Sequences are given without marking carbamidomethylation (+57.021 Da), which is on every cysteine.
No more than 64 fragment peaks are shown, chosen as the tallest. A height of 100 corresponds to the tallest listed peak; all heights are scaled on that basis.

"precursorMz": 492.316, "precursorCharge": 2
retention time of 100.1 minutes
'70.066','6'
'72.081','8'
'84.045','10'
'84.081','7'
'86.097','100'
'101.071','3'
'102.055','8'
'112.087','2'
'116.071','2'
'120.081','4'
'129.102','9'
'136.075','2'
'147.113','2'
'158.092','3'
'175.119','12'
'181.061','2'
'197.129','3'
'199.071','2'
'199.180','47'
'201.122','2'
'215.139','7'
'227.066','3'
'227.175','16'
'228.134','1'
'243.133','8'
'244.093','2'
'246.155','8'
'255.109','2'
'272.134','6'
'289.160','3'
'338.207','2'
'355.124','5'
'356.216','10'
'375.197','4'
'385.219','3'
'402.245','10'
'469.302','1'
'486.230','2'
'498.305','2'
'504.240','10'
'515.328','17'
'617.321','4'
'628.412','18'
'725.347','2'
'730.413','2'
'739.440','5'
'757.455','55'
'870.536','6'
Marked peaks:
175.12	y_1 +R
289.16	y_2 +N
402.25	y_3 +L
515.33	y_4 +L
628.41	y_5 +I
757.46	y_6 +E
870.54	y_7 +I
227.18	b_2 +LI
356.22	b_3 +E
469.30	b_4 +I
158.09	y_1-17
272.13	y_2-17
385.22	y_3-17
498.31	y_4-17
739.44	y_6-18
338.21	b_3-18
199.18	a_2
215.14	internal-IE-28
228.13	internal-LN
243.13	internal-IE
84.05	imm. E-18
86.10	imm. L/I
102.06	imm. E
112.09	imm. R-17
Best hit: LIEILLNR (99%)
Mods: none | Calculated mass: 982.6175 Da | Intensity explained: 79% | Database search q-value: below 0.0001 | Protein match: RRBP1 (MEDL_53555, A0A8S3U668) | Location: 262-269 | Measured neutral mass: 982.617 Da | Order not shown by the fragments: none

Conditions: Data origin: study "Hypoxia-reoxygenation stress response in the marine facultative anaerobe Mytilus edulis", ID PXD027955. The material is from Mytilus edulis. Sample details: material: digestive gland mitochondria; extract: phosphoprotein enrichment; treatment: normoxic control. The digestion used trypsin. The mass spectrometer used for acquisition was Q Exactive.